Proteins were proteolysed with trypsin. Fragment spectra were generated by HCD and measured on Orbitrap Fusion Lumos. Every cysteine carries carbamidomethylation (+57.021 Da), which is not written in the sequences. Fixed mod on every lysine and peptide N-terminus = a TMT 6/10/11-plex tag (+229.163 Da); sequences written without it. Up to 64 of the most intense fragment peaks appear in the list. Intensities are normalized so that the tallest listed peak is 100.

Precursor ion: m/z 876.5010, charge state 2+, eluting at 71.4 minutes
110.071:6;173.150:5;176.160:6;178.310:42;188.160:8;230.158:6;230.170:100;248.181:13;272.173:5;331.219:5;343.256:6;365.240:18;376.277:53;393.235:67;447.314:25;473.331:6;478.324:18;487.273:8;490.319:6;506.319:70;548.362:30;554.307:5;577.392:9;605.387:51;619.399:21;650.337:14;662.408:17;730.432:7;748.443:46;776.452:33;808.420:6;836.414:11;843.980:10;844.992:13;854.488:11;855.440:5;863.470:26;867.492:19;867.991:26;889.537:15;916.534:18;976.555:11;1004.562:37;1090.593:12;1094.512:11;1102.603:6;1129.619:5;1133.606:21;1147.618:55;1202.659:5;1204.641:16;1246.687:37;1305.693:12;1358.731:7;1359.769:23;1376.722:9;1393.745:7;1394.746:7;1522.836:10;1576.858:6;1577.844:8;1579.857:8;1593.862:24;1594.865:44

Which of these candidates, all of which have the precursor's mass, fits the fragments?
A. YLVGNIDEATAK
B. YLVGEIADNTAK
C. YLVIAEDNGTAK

Answer: A

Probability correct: 99%
Fragment assignments: y(1) (376.28) | y(2) (447.31) | y(3) (548.36) | y(4) (619.40) | y(5) (748.44) | y(6) (863.47) | y(7) (976.56) | y(8) (1090.59) | y(9) (1147.62) | y(10) (1246.69) | y(11) (1359.77) | b(1) (393.24) | b(2) (506.32) | b(3) (605.39) | b(4) (662.41) | b(5) (776.45) | b(6) (889.54) | b(7) (1004.56) | b(8) (1133.61) | b(9) (1204.64) | b(10) (1305.69) | b(11) (1376.72) | y(5)-18 (730.43) | a(1) (365.24) | a(2) (478.32) | a(3) (577.39) | precursor-18(2+) (867.49) | precursor-17(2+) (867.99) | intact tag (230.17)